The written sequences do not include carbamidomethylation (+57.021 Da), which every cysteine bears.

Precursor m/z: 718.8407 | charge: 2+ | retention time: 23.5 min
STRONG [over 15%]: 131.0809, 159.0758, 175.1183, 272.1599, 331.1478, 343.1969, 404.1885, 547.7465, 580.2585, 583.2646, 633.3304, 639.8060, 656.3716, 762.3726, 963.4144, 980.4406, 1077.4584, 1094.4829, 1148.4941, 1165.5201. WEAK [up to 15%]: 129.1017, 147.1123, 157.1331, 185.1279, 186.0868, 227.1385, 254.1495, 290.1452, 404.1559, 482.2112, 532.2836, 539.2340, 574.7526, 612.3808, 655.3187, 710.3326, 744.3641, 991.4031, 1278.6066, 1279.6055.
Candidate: SAIANW[Dioxidation]ETKNDR 0.90
Mass error: -1.6 ppm
Intensity explained: 81%
Bond coverage: 10 of 11
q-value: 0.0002
Annotated peaks: y1 (175.1183) | y2 (290.1452) | y3 (404.1885) | y4 (532.2836) | y5 (633.3304) | y6 (762.3726) | y7 (980.4406) | y8 (1094.4829) | y8^2+ (547.7465) | y9 (1165.5201) | y9^2+ (583.2646) | y10 (1278.6066) | y10^2+ (639.8060) | b2 (159.0758) | b3 (272.1599) | b4 (343.1969) | y6-H2O (744.3641) | y7-NH3 (963.4144) | y7-NH3^2+ (482.2112) | y8-NH3 (1077.4584) | y8-NH3^2+ (539.2340) | y9-NH3 (1148.4941) | y9-NH3^2+ (574.7526) | b3-H2O (254.1495) | a2 (131.0809) | p-NH3^2+ (710.3326) | internal AI-CO (157.1331) | internal AI (185.1279) | internal AN (186.0868) | internal ANW[Dioxidation] (404.1559) | y10 M+1 (1279.6055)

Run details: The material is from Prevotella intermedia ATCC 25611 = DSM 20706. Experimental condition: strain: ATCC 25611; medium: brain-heart infusion and tryptic soy broth with hemin, vitamin K and cysteine; time: 24 h growth. Digestion: trypsin. Mass spectrometer used: Orbitrap Fusion Lumos.